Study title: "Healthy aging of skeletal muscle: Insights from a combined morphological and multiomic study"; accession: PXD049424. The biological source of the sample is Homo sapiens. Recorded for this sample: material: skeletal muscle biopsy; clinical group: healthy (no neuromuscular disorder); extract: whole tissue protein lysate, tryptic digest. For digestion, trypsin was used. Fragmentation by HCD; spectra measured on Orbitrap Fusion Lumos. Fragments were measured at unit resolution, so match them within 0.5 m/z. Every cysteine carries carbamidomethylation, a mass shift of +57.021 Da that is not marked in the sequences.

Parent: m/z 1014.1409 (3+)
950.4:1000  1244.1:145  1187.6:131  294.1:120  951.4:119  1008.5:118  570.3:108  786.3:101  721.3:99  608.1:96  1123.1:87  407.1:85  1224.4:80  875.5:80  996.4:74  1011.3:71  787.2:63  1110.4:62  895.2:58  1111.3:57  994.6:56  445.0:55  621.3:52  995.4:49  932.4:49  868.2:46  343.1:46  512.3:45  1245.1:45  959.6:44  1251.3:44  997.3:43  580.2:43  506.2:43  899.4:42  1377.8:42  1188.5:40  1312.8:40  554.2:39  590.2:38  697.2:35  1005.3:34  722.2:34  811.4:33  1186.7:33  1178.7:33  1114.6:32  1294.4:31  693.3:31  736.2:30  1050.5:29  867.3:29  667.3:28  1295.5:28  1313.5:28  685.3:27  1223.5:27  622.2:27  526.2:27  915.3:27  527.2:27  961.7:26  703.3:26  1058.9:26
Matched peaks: 512.3 is y4 | 811.4 is y7 | 994.6 is y17++ | 1123.1 is y19++ | 1187.6 is y20++ | 1244.1 is y21++ | 1312.8 is y22++ | 875.5 is y22+++ | 554.2 is b5 | 667.3 is b6 | 294.1 is y2-H2O | 786.3 is y20-H2O+++ | 1224.4 is a11 | 1008.5 is p-H2O+++
Candidates:
1. GVMEHLEQQ(deam)AQGFPEEFRDSPDVTHR (prob. 20%)
2. GVMEHLEQ(deam)QAQGFPEEFRDSPDVTHR (prob. 10%)
3. GVMEHLEQQAQ(deam)GFPEEFRDSPDVTHR (prob. 5%)
4. none of these (prob. 65%)
The peaks do not settle the modification site.
Neutral mass: 3039.401 Da